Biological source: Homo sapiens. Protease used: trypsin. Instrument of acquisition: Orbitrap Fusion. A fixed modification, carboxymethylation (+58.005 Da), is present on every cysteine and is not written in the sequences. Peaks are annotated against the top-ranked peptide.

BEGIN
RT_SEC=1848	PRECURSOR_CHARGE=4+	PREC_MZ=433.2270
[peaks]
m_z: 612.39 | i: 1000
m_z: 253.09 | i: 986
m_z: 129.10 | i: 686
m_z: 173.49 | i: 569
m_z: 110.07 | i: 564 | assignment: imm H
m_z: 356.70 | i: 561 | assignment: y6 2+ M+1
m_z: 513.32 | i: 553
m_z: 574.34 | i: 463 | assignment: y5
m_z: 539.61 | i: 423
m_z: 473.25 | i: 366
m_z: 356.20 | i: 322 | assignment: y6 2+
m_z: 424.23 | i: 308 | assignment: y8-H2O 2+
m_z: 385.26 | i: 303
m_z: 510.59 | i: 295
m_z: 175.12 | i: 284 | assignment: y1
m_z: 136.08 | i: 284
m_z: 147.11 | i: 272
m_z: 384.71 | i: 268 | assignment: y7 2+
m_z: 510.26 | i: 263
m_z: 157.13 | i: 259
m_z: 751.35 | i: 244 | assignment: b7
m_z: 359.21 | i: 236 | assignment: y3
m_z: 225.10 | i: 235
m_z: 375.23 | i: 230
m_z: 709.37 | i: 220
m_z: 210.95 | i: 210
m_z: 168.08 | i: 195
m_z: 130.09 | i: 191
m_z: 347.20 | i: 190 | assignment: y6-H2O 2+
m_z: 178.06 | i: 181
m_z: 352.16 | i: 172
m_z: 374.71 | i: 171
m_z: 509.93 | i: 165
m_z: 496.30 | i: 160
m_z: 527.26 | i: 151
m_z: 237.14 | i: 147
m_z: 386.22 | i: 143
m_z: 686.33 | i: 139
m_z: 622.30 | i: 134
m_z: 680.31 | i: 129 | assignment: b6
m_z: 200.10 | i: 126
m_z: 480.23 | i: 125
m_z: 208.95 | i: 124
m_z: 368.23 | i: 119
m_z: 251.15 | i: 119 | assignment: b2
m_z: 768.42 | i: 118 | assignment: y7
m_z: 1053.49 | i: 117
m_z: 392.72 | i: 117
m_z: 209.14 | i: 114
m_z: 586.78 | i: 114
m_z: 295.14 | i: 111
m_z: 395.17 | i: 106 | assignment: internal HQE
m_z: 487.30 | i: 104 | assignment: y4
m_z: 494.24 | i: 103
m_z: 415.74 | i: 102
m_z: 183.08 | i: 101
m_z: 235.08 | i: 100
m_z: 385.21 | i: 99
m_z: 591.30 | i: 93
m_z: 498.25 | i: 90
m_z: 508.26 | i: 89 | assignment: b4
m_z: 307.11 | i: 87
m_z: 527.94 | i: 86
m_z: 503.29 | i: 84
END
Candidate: IHQEGDALPGHSKPSR picked at isotope +1 0.85
Formula: C73H117N25O24; Calculated mass: 1727.8703 Da; Intensity explained: 27%; Precursor neutral mass: 1728.879 Da (M+1 peak); Stretches of unproven order: I1-H2, Q3-E4, G5-D6, L8-P9, P14-S15